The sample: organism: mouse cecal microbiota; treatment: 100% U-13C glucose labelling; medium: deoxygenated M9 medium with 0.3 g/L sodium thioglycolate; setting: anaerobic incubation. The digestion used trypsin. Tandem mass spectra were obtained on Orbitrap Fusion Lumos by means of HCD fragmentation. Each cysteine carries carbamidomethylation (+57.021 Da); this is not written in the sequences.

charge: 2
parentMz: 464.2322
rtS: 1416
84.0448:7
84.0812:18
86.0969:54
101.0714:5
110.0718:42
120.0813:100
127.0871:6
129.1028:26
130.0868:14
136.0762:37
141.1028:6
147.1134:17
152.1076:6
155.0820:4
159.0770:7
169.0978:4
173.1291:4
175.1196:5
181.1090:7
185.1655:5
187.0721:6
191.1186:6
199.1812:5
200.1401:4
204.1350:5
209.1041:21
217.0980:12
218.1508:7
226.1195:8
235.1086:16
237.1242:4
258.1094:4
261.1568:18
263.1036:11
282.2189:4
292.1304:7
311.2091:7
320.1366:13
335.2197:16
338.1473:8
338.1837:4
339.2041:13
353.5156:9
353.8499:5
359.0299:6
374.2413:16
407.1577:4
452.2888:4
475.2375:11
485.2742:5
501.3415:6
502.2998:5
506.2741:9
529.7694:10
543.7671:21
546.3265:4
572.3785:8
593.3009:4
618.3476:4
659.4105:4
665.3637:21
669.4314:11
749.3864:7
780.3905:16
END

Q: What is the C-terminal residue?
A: Lysine, symbol K.

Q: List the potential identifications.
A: FDYQIGGK
Assignment confidence: high
Competing matches: n/a

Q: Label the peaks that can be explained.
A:
| m/z | ion |
|---|---|
| 84.0448 | Imm-Q-NH3 |
| 84.0812 | Imm-K-NH3 |
| 86.0969 | Imm-L/I |
| 101.0714 | Imm-Q |
| 120.0813 | Imm-F |
| 129.1028 | y1-H2O |
| 130.0868 | y1-NH3 |
| 136.0762 | Imm-Y |
| 147.1134 | y1 |
| 204.1350 | y2 |
| 235.1086 | a2 |
| 261.1568 | y3 |
| 263.1036 | b2 |
| 292.1304 | internal YQ |
| 374.2413 | y4 |
| 407.1577 | internal DYQ |
| 485.2742 | y5-NH3 |
| 502.2998 | y5 |
| 665.3637 | y6 |
| 780.3905 | y7 |

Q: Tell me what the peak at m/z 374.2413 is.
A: mz=374.2413; ion=y4; description=the last 4 residues (IGGK), charge 1+